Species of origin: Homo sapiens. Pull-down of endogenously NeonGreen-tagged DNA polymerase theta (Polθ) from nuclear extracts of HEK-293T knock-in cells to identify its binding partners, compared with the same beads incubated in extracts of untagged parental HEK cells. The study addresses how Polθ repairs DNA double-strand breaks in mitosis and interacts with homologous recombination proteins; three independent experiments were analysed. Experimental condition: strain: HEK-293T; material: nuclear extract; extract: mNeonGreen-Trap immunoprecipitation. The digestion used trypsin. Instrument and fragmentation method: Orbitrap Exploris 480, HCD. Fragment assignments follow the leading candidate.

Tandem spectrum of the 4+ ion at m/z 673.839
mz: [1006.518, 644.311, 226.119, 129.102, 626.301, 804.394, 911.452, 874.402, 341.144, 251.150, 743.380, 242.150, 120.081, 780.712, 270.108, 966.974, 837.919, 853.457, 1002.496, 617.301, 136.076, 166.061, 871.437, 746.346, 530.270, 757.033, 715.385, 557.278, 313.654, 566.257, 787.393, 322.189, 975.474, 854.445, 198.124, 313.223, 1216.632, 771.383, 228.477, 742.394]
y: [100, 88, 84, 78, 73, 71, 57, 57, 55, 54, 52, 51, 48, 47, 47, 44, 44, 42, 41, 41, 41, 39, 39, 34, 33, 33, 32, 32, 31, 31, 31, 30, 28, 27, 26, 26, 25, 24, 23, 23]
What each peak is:
y(5) 530.270
y(6) 617.301
y(7) 746.346
y(8) 874.402
y(9) 1002.496
y(11) 1216.632
y(14)^2 787.393
y(15)^2 837.919
y(16)^2 911.452
y(17)^2 975.474
b(6) 557.278
b(7) 644.311
b(8) 743.380
b(9) 871.437
y(17)-NH3^2 966.974
b(7)-H2O 626.301
b(7)-H2O^2 313.654
a(8) 715.385
immonium F 120.081
What it could be:
1) TRGGGQSVQFTDIETLKQESPNGSR, probability 0.99
Calculated monoisotopic mass: 2691.3212 Da
Explained intensity: 47%
Cleavages seen: 12 of 24
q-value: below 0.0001
Taxon: Homo sapiens
Precursor neutral mass: 2691.327 Da